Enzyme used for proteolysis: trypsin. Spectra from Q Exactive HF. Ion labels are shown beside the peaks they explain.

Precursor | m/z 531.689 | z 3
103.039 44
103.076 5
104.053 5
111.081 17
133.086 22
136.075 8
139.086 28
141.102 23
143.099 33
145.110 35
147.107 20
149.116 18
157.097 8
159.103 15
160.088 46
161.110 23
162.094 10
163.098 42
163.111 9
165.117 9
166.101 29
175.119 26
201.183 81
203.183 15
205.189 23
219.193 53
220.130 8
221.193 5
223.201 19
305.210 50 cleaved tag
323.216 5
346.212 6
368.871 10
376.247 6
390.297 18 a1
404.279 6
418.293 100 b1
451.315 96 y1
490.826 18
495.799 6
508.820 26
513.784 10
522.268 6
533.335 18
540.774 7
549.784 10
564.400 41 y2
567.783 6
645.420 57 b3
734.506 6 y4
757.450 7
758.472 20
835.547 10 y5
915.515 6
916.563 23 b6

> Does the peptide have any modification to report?
Yes, the peptide bears an iTRAQ 8-plex tag on the N-terminus and an iTRAQ 8-plex tag on K9.

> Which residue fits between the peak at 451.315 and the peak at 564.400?
That is a gap of 113.085, so it matches leucine or isoleucine (L/I) (residue mass 113.084).

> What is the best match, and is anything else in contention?
[iTRAQ8plex]-LNLLTGLLK[iTRAQ8plex]
Chance of being right: 99%
Alternatives: none in contention

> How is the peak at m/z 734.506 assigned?
Assignment for m/z 734.506: y4, i.e. the last 4 residues (GLLK), charge 1+.